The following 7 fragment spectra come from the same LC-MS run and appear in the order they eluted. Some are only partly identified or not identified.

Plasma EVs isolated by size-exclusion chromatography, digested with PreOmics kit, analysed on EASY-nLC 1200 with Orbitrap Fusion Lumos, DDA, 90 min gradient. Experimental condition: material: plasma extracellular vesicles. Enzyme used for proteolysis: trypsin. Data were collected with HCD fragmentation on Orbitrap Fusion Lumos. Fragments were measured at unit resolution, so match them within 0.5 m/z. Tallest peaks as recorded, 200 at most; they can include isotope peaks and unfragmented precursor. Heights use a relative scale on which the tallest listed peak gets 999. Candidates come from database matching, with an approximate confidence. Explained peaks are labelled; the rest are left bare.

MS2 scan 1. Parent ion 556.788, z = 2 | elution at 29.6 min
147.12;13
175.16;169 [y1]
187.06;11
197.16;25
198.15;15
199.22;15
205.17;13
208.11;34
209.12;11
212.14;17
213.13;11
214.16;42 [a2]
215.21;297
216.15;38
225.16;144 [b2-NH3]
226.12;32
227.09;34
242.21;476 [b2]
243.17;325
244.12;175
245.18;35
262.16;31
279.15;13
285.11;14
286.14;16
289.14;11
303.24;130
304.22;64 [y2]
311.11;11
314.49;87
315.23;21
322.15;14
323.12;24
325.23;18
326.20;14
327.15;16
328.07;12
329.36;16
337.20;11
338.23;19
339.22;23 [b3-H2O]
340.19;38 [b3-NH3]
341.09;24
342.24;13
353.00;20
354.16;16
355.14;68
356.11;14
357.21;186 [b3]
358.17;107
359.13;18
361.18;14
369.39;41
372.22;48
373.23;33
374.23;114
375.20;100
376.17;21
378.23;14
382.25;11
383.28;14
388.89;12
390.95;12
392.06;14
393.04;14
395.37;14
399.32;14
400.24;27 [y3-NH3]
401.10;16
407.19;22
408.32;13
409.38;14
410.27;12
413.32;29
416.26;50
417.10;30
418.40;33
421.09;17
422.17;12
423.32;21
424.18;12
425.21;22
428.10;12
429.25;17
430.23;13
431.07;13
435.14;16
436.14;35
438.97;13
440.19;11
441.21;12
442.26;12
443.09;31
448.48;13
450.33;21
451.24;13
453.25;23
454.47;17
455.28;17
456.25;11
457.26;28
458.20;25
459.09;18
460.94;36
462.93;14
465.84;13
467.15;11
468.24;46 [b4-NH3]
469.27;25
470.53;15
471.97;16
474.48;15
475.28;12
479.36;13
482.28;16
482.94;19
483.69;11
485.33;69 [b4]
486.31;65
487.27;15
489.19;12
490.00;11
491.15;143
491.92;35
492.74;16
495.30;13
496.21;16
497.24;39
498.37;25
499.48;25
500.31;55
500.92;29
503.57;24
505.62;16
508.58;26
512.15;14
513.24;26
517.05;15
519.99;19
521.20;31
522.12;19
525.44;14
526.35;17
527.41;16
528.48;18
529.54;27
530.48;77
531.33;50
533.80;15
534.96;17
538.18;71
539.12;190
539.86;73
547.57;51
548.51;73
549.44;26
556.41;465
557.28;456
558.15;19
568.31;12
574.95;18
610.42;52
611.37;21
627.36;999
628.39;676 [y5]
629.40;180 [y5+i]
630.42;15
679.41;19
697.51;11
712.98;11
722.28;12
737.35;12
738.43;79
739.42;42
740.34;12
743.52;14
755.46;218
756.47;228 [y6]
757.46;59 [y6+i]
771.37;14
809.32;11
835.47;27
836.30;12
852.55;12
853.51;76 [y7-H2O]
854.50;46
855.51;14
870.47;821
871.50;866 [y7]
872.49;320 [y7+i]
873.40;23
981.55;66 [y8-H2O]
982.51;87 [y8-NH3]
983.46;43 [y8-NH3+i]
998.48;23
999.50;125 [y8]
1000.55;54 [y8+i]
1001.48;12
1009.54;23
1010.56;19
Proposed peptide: LQDQPNIQ[+0.9840]R, probability 0.60 or LQDQPN[+0.9840]IQR, probability 0.35
The doubt is over which residue is modified.

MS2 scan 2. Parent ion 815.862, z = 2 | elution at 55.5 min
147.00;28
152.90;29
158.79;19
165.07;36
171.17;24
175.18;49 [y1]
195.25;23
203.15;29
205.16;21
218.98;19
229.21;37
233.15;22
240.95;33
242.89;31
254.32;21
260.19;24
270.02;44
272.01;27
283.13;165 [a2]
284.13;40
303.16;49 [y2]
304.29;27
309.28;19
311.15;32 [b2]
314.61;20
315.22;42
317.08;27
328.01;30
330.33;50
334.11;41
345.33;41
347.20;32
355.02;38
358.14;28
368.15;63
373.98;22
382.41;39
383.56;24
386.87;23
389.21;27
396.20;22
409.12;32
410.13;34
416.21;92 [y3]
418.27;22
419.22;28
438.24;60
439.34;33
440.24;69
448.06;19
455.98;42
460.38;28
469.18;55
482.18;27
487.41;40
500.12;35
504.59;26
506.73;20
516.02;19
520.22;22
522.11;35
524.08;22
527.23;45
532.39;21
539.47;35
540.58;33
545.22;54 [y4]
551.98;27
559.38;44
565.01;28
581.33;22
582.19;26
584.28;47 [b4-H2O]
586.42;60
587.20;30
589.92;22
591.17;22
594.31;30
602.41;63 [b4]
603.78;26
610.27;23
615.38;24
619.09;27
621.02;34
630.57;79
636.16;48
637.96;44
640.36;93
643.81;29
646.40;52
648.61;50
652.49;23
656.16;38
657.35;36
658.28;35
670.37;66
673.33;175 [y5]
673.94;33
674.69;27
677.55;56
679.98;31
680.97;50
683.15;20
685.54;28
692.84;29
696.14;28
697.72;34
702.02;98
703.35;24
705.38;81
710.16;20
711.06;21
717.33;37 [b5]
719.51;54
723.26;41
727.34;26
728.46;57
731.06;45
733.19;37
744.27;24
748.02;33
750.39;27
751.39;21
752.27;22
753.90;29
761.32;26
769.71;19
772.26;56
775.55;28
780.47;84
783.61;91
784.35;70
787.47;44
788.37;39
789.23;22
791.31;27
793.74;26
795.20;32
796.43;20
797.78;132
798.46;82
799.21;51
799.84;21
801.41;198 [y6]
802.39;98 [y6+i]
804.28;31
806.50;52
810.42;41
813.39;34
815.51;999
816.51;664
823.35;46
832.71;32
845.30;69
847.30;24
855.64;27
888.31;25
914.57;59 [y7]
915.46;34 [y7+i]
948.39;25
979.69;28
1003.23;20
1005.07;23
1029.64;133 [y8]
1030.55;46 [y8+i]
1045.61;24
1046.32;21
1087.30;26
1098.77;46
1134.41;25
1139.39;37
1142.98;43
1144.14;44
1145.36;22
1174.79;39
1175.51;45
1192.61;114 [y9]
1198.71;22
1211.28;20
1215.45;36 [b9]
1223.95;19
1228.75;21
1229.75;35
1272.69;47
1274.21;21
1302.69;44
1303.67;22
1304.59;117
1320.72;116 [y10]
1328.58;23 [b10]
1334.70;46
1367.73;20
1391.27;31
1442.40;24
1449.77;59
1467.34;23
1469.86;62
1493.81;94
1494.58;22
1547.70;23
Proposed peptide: M[+15.9949]YQM[+31.9898]DIQQELQR, probability 0.90
Mods: oxidation on M1 and dioxidation on M4
Calculated monoisotopic mass: 1629.7127 Da
Bonds covered: 10 of 11

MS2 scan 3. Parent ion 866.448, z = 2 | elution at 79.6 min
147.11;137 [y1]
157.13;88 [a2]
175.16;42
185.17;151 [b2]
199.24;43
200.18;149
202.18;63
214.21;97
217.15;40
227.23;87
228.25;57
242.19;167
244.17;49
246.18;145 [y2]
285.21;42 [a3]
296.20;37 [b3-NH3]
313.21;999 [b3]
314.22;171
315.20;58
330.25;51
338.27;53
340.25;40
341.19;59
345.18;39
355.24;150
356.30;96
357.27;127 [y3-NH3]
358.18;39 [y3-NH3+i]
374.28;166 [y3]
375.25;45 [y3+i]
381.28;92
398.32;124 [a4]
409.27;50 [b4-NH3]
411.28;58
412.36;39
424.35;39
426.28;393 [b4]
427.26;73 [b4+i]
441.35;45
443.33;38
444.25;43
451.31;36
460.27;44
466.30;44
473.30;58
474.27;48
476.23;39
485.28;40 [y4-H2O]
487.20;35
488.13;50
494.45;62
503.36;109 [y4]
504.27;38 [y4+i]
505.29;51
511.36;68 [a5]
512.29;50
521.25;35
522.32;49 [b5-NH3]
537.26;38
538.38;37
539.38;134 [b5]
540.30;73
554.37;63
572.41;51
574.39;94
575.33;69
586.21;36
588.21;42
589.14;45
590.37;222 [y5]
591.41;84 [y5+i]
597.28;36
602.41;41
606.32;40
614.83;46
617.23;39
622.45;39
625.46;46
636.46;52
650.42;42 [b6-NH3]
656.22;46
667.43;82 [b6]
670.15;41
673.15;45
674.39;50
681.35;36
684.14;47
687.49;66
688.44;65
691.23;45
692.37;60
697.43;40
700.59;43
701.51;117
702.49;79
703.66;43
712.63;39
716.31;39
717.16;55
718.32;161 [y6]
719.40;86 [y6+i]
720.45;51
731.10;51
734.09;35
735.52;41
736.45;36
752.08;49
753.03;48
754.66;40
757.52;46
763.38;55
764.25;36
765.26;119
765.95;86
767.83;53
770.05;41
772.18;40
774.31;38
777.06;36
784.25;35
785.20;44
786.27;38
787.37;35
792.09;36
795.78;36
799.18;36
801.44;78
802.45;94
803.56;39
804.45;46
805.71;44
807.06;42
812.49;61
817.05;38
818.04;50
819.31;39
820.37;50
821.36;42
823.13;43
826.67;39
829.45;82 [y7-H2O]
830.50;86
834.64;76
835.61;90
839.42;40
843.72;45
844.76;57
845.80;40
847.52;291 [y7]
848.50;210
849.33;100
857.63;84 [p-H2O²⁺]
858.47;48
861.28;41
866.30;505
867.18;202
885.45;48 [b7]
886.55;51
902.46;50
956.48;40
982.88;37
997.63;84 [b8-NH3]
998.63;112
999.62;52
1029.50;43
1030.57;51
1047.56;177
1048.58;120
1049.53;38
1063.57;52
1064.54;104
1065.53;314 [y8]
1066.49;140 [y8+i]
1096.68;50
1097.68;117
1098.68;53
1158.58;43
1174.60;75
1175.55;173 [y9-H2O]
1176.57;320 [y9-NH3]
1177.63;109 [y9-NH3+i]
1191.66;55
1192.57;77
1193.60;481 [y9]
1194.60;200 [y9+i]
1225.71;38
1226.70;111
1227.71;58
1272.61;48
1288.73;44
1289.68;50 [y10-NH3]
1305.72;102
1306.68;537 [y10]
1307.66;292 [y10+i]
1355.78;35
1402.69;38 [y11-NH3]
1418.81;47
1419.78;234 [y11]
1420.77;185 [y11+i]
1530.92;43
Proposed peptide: IAQLLQW[+31.9898]EQSEQVK, probability 0.90
Mods: dioxidation on W7
Calculated monoisotopic mass: 1730.8839 Da
Bonds covered: 12 of 13

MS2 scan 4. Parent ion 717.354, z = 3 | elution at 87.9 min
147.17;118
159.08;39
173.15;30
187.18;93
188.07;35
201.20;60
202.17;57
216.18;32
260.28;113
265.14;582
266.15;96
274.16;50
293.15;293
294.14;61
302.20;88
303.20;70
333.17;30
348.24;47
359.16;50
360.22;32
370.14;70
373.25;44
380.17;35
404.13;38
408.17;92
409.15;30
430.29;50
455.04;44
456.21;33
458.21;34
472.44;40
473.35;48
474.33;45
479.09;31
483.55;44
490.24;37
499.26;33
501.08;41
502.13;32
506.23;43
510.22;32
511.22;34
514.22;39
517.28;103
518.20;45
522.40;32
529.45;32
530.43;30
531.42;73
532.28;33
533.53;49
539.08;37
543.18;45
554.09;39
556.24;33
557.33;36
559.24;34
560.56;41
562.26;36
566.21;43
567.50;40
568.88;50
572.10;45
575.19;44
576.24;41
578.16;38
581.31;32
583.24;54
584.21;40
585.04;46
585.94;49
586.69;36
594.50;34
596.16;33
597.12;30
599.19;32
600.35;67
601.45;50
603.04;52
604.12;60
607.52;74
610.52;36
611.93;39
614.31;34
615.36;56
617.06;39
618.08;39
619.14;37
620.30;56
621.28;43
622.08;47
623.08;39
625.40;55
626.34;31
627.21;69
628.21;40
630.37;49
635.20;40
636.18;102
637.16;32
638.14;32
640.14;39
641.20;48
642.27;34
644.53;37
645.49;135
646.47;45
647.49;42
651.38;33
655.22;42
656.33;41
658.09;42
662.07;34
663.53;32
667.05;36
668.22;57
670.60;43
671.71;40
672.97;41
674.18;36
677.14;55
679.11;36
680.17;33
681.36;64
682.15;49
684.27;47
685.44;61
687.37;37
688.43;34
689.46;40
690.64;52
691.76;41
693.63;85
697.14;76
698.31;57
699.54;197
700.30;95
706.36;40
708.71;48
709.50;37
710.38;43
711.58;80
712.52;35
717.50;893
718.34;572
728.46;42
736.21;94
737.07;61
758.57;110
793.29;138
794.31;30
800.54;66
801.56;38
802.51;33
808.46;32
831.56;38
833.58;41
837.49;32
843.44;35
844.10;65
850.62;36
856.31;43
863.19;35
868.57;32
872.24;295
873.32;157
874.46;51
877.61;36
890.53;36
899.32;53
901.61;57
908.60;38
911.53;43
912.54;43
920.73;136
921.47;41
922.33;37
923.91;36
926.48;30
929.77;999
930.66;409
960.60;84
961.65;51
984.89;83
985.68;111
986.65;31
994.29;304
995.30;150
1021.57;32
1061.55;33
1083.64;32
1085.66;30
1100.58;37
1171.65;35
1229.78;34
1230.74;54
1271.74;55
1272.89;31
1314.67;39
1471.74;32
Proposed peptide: none found

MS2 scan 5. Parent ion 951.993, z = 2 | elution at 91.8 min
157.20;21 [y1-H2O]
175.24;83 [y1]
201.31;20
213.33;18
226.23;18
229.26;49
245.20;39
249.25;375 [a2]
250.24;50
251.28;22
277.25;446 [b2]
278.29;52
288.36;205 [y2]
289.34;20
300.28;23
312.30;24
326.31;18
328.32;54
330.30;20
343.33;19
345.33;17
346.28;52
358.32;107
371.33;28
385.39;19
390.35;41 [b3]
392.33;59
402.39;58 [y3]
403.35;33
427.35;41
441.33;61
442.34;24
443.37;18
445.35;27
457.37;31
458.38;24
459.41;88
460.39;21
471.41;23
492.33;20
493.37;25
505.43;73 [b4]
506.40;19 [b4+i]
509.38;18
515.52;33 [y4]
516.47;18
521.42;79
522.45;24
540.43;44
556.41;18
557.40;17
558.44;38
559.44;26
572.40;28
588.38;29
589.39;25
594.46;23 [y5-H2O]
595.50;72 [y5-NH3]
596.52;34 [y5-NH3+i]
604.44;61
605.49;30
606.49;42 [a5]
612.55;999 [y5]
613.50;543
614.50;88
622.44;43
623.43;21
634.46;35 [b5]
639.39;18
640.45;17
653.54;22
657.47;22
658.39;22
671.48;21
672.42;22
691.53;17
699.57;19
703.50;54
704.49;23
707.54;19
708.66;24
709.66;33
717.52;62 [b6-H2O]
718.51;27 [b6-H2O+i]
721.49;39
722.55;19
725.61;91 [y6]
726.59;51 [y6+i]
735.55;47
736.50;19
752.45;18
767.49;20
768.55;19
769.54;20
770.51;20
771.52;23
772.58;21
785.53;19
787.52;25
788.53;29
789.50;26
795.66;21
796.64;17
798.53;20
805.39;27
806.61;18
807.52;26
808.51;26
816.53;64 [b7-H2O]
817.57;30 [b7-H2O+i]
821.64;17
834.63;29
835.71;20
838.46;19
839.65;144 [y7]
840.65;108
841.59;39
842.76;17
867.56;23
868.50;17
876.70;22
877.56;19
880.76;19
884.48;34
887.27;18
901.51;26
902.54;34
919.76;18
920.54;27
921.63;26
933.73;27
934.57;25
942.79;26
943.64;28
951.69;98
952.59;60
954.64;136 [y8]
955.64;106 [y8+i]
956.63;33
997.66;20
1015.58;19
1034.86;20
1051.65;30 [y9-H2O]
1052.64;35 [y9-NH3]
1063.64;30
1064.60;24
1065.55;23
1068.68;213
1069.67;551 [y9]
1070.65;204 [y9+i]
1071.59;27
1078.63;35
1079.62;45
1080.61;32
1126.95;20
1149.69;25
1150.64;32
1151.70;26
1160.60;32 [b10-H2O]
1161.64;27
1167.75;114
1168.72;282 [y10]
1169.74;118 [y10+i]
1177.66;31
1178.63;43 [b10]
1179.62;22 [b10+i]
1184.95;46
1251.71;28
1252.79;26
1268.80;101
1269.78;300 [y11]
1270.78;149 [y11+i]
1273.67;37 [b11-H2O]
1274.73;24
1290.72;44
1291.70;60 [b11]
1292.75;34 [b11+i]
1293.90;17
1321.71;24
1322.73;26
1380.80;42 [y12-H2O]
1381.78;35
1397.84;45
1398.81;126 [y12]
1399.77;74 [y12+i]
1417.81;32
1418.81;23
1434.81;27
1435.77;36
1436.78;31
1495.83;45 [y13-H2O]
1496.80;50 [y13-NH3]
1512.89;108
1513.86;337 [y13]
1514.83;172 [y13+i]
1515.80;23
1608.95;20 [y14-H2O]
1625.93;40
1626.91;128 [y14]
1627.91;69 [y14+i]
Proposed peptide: LYIDETVN[+0.9840]DNIPLNLR, probability 0.60 or LYIDETVNDN[+0.9840]IPLNLR, probability 0.20 or LYIDETVNDNIPLN[+0.9840]LR, probability 0.15
The doubt is over which residue is modified.

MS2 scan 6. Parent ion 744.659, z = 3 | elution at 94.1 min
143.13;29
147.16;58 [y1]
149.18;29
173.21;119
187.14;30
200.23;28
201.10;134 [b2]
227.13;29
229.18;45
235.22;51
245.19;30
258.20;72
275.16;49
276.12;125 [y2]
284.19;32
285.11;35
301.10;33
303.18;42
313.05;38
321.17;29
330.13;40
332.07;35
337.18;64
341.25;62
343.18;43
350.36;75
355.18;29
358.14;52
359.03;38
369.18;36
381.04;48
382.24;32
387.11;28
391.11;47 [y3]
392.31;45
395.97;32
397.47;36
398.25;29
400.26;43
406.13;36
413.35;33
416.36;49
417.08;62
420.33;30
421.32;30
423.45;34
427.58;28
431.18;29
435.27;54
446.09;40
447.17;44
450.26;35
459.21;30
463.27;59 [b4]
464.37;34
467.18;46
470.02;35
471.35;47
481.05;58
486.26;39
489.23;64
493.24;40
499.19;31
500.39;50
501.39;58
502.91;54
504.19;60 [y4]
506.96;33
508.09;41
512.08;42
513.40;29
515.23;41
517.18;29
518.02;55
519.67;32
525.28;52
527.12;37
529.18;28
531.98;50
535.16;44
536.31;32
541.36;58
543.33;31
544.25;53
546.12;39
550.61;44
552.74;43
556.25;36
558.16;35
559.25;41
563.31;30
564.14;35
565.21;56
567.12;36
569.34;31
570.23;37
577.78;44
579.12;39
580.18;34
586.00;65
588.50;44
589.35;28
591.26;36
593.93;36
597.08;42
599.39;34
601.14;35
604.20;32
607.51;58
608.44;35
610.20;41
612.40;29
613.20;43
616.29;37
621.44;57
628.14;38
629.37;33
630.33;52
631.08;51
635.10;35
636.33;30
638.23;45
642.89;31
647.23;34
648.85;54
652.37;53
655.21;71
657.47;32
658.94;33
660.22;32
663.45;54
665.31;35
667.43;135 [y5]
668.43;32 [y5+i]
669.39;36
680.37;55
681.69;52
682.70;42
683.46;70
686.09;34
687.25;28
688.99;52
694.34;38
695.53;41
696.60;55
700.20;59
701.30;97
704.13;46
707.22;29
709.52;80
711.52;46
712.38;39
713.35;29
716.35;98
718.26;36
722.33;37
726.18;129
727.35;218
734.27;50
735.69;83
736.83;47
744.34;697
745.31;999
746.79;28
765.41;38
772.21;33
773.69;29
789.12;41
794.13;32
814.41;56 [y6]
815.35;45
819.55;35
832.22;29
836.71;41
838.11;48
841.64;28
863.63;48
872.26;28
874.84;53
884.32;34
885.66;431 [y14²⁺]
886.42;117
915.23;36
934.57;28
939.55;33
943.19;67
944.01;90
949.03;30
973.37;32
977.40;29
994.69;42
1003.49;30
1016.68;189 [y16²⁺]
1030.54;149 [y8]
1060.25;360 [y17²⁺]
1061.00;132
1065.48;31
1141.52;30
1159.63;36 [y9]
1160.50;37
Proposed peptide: ISFDPQDTFESEFYLDEK plus a sodium ion in place of a proton (+21.982 Da), site not determined, probability 0.90

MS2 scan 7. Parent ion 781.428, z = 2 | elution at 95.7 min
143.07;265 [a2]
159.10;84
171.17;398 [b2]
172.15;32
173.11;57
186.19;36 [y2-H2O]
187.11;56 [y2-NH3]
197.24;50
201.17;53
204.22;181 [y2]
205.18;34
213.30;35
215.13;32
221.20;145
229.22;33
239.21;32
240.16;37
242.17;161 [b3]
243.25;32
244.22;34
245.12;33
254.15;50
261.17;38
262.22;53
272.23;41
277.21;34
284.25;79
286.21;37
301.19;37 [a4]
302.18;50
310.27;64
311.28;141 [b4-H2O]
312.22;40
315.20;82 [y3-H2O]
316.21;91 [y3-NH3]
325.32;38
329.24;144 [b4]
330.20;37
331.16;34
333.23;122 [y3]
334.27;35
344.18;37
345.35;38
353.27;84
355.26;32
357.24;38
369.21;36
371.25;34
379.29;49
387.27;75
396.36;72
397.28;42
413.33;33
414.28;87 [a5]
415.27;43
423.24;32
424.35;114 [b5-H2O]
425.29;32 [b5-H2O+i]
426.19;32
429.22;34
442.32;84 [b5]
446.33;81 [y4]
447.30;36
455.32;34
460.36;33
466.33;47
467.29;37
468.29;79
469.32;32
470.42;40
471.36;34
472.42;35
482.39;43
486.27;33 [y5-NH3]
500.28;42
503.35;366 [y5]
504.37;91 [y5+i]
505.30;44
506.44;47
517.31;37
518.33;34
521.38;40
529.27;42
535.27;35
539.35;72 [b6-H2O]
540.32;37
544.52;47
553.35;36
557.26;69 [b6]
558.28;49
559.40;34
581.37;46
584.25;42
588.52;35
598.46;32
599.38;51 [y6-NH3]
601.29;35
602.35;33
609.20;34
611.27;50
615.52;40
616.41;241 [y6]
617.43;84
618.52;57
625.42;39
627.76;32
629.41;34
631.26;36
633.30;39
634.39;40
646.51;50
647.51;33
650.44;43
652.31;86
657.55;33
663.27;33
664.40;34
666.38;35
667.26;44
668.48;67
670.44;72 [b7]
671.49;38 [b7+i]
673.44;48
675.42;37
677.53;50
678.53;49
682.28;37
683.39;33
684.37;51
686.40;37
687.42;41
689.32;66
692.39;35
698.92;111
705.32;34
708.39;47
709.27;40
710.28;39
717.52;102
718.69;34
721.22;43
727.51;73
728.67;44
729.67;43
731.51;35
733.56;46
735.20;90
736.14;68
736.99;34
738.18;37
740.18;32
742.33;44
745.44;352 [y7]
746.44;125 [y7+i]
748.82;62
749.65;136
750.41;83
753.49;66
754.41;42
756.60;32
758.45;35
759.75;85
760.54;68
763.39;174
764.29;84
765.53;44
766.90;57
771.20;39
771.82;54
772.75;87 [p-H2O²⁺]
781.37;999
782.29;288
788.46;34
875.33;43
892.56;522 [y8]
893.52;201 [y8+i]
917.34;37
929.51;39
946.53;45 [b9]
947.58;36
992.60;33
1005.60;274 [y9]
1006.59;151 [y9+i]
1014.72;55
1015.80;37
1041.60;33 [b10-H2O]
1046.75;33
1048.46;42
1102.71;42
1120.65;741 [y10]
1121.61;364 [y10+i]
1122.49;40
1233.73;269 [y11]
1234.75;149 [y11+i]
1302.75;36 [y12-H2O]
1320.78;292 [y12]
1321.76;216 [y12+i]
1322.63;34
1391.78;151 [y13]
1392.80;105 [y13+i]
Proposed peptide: GLASLDLFEIGLEGK, probability 0.99
Mods: none
Calculated monoisotopic mass: 1560.8399 Da
Bonds covered: 12 of 14